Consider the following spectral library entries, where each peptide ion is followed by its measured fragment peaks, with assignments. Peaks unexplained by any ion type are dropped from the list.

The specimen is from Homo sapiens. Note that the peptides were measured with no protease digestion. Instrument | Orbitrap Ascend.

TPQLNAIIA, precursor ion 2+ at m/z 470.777
171.113 4 a2
199.108 4 b2
203.139 25 y2
299.172 4 a3
339.204 8 internal PQL
440.251 6 b4
453.246 6 internal PQLN
524.282 7 internal PQLNA
554.297 13 b5
597.338 8 a6
607.320 15 b6-H2O
608.307 11 b6-NH3
625.331 100 b6
710.418 13 a7
720.403 13 b7-H2O
721.391 19 b7-NH3
738.415 39 b7
851.497 3 b8
Confidence: confident, 99%

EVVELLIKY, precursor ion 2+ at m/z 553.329
136.076 11 Y immonium
182.081 18 y1
199.181 7 internal LL-CO
201.124 97 a2
211.108 12 b2-H2O
215.139 5 internal EL-CO
227.176 6 internal LL
229.118 49 b2
242.187 24 internal IK
243.134 8 internal EL
293.151 6 y2-NH3
310.177 100 y2
328.187 5 b3
338.208 3 internal ELL-H2O
340.260 3 internal LLI
342.203 21 internal VEL
355.270 3 internal LIK
356.219 16 internal ELL
423.261 24 y3
439.220 40 b4-H2O
439.278 2 y7^2+
455.287 18 internal VELL
457.229 5 b4
468.355 2 internal LLIK
469.302 10 internal ELLI
536.345 28 y4
570.314 10 b5
649.429 46 y5
665.389 17 b6-H2O
683.399 15 b6
760.461 15 y6-H2O
778.472 63 y6
796.482 2 b7
877.540 85 y7
976.607 2 y8
Confidence: confident, 99%

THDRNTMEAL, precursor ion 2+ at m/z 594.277
110.071 2 H immonium
132.102 4 y1
201.087 1 internal EA
203.139 7 y2
239.114 9 b2
354.141 1 b3
354.166 3 b6-H2O^2+
363.170 9 b6^2+
419.686 2 b7-H2O^2+
510.241 2 b4
624.285 1 b5
697.335 1 a6
707.325 3 b6-H2O
725.333 8 b6
828.380 2 a7
856.376 24 b7
949.442 16 y8
957.419 10 a8
967.405 6 b8-H2O
985.417 100 b8
1028.456 4 a9
1038.444 12 b9-H2O
1056.452 68 b9
1086.502 9 y9
1187.543 33 precursor
Confidence: confident, 99%